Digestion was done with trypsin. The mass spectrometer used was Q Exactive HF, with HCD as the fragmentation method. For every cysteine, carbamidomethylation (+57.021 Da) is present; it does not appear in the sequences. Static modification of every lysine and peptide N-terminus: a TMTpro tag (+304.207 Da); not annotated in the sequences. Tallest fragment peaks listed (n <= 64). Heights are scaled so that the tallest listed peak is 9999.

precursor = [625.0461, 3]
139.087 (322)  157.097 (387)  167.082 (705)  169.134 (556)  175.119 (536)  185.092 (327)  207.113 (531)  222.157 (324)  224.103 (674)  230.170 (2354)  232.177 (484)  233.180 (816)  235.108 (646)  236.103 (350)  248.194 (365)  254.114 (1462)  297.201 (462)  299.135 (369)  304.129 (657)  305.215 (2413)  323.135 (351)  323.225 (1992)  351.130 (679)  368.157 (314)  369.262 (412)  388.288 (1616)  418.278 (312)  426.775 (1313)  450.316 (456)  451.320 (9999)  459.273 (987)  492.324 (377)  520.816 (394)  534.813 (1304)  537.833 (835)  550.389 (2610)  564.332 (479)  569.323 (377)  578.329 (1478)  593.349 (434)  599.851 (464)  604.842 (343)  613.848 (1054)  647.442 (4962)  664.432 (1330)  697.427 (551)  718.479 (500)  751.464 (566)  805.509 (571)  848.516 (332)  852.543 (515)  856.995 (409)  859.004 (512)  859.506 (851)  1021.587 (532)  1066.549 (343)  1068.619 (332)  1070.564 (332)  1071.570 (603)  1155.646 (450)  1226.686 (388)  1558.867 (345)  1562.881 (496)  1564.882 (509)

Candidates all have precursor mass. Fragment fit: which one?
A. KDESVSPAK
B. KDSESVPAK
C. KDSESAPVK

Selected: C, KDSESAPVK. For the b and y ions, the match counts are 8 for A, 11 for B and 15 for C.

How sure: 99%
Marked peaks:
305.215 → tag ion
369.262 → b1²⁺
426.775 → b2²⁺
451.320 → y1
534.813 → b4²⁺
550.389 → y2
569.323 → b5-H2O²⁺
578.329 → b5²⁺
604.842 → b6-H2O²⁺
613.848 → b6²⁺
647.442 → y3
718.479 → y4
805.509 → y5
852.543 → b2
1021.587 → y7
1068.619 → b4
1155.646 → b5
1226.686 → b6